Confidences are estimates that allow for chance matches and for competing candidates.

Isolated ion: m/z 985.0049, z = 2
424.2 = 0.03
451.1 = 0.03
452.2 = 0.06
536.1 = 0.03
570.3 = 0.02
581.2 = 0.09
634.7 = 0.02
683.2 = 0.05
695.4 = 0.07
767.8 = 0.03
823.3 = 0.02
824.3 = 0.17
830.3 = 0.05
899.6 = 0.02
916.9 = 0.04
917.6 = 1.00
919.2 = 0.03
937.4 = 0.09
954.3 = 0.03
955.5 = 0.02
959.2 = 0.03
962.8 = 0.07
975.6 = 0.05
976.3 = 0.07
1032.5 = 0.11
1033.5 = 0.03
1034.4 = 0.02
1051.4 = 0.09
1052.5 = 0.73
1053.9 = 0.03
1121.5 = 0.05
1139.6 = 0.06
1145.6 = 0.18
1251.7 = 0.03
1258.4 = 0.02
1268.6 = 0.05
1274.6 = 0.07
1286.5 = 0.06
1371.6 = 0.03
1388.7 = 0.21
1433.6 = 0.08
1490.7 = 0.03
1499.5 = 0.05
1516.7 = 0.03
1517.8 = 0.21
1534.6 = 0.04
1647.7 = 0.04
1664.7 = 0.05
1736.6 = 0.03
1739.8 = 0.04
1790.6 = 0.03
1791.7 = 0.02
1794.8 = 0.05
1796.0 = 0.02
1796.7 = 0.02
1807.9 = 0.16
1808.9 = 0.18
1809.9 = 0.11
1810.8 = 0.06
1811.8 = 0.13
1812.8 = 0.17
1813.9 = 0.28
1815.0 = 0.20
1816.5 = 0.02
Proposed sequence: (+304.21)-FENELDSFFTLFR
Confidence: 0.99
PTMs: an iTRAQ 8-plex tag on the N-terminus
Matched intensity: 62%
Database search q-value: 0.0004
Protein: UTP--glucose-1-phosphate uridylyltransferase (UGP1, P32861)
Position in protein: 48-60
Protein's organism: Saccharomyces cerevisiae
Residues the ladder does not order: none
What each peak is:
424.2  a1
452.2  b1
536.1  y4
581.2  b2
683.2  y5
695.4  b3
824.3  b4
830.3  y6
899.6  y7-H2O
917.6  y7
937.4  b5
1032.5  y8
1033.5  y8 M+1
1052.5  b6
1121.5  b7-H2O
1139.6  b7
1145.6  y9
1268.6  b8-H2O
1274.6  y10
1286.5  b8
1371.6  y11-NH3
1388.7  y11
1433.6  b9
1516.7  b10-H2O
1517.8  y12
1534.6  b10
1647.7  b11
1794.8  b12
1796.0  b12 M+1

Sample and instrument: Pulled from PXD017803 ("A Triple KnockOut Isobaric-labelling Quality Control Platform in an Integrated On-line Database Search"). Derived from Saccharomyces cerevisiae. The study presents a quality control platform for isobaric-tag (TMTpro) quantification built on a Triple Knock-Out yeast digest standard, in which knockout channels reveal ratio compression from ion interference. Labelled standard digests are acquired with different acquisition methods to compare interference and instrument performance. Yeast digests labelled with TMTpro following the SL-TMT protocol; analysed on Orbitrap Fusion/Fusion Lumos by real-time search SPS-MS3 or high-resolution MS2. The protease here was trypsin. Which fragmentation method? CID. Low-resolution MS/MS; allow 0.5 m/z on fragment masses.